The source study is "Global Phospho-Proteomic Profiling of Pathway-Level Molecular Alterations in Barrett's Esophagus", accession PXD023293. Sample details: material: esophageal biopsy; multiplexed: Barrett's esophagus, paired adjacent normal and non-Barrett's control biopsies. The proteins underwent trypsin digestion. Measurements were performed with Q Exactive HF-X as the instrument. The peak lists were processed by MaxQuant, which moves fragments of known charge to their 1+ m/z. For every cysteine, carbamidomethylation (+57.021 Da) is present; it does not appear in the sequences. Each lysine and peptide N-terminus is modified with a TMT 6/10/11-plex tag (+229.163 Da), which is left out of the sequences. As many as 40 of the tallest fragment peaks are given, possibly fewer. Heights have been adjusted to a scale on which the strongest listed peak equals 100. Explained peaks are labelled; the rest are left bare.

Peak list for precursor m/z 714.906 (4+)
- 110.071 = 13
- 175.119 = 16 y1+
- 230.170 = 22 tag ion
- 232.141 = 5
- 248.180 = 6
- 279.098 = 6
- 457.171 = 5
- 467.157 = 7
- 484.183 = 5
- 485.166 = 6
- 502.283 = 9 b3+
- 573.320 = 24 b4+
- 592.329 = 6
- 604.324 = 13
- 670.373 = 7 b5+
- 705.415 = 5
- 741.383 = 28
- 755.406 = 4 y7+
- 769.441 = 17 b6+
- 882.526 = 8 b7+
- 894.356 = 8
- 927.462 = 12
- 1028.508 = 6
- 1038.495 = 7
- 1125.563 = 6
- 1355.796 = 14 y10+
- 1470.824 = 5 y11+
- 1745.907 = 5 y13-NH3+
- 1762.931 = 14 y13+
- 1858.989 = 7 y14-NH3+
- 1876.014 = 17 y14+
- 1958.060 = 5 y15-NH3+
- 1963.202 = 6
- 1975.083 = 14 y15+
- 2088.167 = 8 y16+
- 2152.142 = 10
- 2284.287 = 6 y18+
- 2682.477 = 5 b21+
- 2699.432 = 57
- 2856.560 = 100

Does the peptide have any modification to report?
None to report.

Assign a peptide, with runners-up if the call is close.
SGQAPVLVIYEDSKRPSGIPER
Match confidence: very strong
Other candidates: none

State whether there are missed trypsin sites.
Yes, 1; the enzyme did not cut after K14.

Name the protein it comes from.
Immunoglobulin lambda variable 3-10 (IGLV3-10, A0A075B6K4), residues 58 to 79.

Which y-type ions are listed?
y1, y7, y10, y11, y13, y14, y15, y16 and y18.